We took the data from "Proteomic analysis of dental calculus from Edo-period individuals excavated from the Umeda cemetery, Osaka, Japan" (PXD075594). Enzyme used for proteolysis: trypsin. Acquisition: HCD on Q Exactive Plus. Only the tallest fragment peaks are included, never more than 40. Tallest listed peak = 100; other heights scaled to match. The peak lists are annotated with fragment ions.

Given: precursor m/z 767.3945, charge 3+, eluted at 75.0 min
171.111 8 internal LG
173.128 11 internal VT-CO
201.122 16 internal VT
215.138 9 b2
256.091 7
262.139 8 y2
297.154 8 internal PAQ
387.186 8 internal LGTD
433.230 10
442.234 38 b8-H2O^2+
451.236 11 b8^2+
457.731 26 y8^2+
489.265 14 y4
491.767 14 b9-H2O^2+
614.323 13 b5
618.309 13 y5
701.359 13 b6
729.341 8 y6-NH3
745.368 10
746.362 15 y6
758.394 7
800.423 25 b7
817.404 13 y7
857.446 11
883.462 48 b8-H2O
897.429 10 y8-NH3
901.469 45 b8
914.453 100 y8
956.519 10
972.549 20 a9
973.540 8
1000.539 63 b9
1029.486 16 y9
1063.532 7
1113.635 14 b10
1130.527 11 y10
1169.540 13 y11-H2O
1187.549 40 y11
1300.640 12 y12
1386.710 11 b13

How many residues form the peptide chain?
Its length is 21 residues.

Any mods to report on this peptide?
The answer is no.

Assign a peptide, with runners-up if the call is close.
TLRQDSVTVLGTDPAQENLDK
Assignment confidence: high, 99%

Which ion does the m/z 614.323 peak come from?
mz=614.323; ion=b5; description=the first 5 residues (TLRQD), charge 1+

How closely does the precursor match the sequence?
Calculated m/z: 767.3958; error: -1.7 ppm.

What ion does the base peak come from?
Assignment for m/z 914.453: y8, i.e. the last 8 residues (PAQENLDK), charge 1+.

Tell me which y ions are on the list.
y2, y4, y5, y6, y7, y8, y9, y10, y11 and y12.